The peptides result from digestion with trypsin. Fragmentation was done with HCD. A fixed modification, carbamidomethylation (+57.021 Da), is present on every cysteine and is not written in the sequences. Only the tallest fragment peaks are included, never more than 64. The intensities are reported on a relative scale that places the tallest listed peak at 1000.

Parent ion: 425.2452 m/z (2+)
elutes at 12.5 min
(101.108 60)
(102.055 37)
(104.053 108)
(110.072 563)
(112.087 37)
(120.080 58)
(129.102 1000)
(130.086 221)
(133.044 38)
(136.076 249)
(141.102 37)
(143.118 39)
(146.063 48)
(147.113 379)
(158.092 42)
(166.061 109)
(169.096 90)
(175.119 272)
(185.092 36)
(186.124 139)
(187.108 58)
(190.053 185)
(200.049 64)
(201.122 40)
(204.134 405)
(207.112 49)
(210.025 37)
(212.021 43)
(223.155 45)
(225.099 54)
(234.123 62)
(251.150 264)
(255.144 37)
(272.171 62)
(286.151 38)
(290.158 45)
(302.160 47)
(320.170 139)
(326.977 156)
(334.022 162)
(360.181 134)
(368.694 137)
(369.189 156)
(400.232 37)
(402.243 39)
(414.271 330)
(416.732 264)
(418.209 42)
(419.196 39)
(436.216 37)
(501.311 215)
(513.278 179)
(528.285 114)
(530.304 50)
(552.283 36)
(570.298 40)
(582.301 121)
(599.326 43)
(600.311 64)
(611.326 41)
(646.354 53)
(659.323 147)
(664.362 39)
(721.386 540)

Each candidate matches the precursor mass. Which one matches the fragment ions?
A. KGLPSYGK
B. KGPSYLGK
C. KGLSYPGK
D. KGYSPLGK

The answer is D, KGYSPLGK. Matches among the b and y ions: 6 for A, 6 for B, 6 for C and 8 for D.

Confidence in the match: very high, 99%
Marked peaks: 101.108 a1, 129.102 y1-H2O, 130.086 y1-NH3, 136.076 Imm-Y, 147.113 y1, 169.096 b2-NH3, 185.092 int SP, 186.124 b2, 187.108 y2-NH3, 204.134 y2, 414.271 y4, 416.732 p-NH3(2+), 418.209 b4-H2O, 419.196 b4-NH3, 436.216 b4, 646.354 b6, 664.362 y6, 721.386 y7